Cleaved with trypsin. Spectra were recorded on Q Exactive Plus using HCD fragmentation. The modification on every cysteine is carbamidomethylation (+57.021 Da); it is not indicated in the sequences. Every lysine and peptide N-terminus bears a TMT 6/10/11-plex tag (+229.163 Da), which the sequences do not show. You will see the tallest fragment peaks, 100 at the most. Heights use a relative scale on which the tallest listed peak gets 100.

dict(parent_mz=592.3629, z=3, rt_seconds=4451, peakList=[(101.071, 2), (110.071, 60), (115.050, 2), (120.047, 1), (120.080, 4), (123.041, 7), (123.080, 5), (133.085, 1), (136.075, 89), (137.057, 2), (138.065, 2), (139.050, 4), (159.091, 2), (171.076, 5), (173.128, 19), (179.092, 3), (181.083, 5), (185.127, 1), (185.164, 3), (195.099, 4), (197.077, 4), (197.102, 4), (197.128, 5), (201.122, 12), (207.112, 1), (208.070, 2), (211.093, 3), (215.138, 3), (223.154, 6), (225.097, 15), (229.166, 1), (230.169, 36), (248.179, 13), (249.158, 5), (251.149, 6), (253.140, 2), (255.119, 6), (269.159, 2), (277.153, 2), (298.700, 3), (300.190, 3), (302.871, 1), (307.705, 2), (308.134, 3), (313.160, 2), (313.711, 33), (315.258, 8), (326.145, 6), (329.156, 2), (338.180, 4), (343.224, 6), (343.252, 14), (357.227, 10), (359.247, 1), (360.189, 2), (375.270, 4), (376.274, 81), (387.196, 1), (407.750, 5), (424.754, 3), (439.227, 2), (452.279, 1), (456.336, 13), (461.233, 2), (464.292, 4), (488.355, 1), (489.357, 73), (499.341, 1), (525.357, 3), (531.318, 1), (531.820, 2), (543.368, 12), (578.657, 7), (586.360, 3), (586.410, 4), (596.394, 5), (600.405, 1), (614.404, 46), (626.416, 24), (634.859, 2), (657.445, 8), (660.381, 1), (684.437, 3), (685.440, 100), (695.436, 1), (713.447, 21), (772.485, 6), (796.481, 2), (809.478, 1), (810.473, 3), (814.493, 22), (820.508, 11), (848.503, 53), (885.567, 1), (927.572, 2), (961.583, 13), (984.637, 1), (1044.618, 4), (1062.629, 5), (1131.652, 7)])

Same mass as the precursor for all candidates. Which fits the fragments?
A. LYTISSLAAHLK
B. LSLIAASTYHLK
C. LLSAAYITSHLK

Select C (LLSAAYITSHLK). How many b and y ions does each candidate match? 5 for A, 7 for B and 19 for C.

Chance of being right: 0.99
Fragment assignments: imm. H = 110.071, imm. Y = 136.075, int. LS-28 = 173.128, int. SH-28 = 197.102, int. IT-18 = 197.128, int. LS = 201.122, int. IT = 215.138, int. HL-28 = 223.154, int. SH = 225.097, tag ion = 230.169, int. YI-28 = 249.158, int. HL = 251.149, int. YI = 277.153, int. TSH-18 = 308.134, y3(2+) = 313.711, a1 = 315.258, int. TSH = 326.145, int. SHL = 338.180, b1 = 343.252, y4(2+) = 357.227, y1-17 = 359.247, y1 = 376.274, y5(2+) = 407.750, int. ITSH = 439.227, b2 = 456.336, y6(2+) = 464.292, y2 = 489.357, b3-18 = 525.357, b3 = 543.368, prec-18(3+) = 586.360, a4 = 586.410, b4-18 = 596.394, b4 = 614.404, y3 = 626.416, b10-18(2+) = 634.859, a5 = 657.445, y10(2+) = 660.381, b5 = 685.440, y4-18 = 695.436, y4 = 713.447, y5-18 = 796.481, y5 = 814.493, a6 = 820.508, b6 = 848.503, y6 = 927.572, b7 = 961.583, b8-18 = 1044.618, b8 = 1062.629, b9-18 = 1131.652